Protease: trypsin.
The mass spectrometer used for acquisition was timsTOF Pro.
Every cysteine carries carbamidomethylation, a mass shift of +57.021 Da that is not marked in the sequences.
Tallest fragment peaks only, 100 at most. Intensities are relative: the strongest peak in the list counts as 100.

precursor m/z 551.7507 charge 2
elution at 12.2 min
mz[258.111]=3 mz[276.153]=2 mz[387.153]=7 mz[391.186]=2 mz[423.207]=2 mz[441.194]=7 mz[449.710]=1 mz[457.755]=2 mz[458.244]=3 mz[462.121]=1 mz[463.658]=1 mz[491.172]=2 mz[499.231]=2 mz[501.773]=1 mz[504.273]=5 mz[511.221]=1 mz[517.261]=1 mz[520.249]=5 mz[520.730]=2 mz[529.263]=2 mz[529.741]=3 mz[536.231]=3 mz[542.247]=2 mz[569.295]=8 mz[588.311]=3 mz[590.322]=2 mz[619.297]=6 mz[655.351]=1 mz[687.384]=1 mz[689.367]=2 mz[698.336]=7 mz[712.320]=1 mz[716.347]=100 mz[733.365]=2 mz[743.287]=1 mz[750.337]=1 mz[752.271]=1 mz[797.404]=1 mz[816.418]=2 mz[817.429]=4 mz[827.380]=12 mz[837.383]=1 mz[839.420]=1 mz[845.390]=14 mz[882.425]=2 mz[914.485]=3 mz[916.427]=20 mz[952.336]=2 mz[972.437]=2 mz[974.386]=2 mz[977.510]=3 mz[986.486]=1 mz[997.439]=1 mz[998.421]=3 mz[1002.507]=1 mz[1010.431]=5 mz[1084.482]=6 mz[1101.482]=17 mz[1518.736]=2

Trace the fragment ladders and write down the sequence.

Precursor m/z 551.7507, charge 2+, neutral mass 1101.487 Da.

y ladder from the C-terminus, baseline water + proton = 19.018:
y2 276.153: +257.135 = a gap that could be A + W, or E + K, or R + T
y3 391.186: +115.033 = D
y4 504.273: +113.087 = L/I
y5 619.297: +115.024 = D
y6 716.347: +97.050 = P
y7 845.390: +129.043 = E
y8 916.427: +71.037 = A
Gap between the last y ion and the whole peptide (MH+): 186.07 = a gap that could be W, or A + D, or E + G

b ions in order from the N-terminus, measured from a proton (1.007):
b 258.111: +257.104 = a gap that could be A + W, or E + Q
b 387.153: +129.042 = E
b 712.320: +325.167 = a gap, left open
From the last b ion up to MH+ less water: 372.16 = tentatively W + W

Sequence with mass gaps: <gap 186.07>AEPDLD<gap 257.135>. L stands for leucine or isoleucine, which have the same mass.

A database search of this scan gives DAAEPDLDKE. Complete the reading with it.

DA accounts for the 186.07 gap (calc. 186.064).
KE accounts for the 257.135 gap (calc. 257.138).
The peptide's calculated mass is 1101.483 Da.

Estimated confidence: secure
Assigned peaks:
y6 716.347
y8 916.427
y7 845.390
y7-H2O 827.380
internal PDLDK 569.295
b4 387.153
y6-H2O 698.336
y5 619.297
y4 504.273
b3 258.111
y2 276.153
y7 2+ 423.207
y3 391.186
b7 712.320
y8-H2O 2+ 449.710